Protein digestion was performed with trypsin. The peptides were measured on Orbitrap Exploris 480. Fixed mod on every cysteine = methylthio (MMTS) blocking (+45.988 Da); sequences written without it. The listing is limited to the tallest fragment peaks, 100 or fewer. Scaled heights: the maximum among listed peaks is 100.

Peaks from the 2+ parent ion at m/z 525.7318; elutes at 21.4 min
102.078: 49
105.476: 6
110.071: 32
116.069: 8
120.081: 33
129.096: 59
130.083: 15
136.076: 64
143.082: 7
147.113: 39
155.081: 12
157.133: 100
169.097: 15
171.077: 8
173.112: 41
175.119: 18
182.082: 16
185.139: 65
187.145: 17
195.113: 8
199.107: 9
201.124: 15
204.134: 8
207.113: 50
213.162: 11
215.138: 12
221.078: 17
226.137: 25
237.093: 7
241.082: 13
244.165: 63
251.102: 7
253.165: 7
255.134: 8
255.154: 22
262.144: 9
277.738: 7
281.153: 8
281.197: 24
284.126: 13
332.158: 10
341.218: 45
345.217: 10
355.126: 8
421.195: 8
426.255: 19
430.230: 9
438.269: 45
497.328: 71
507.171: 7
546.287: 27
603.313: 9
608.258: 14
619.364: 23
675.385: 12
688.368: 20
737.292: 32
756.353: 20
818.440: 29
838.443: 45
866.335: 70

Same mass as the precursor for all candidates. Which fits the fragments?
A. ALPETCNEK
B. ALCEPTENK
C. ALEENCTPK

Which one? C, ALEENCTPK.

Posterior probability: 99%
Explained peaks:
147.113,y1
157.133,a2
244.165,y2
345.217,y3
608.258,y5
737.292,y6
866.335,y7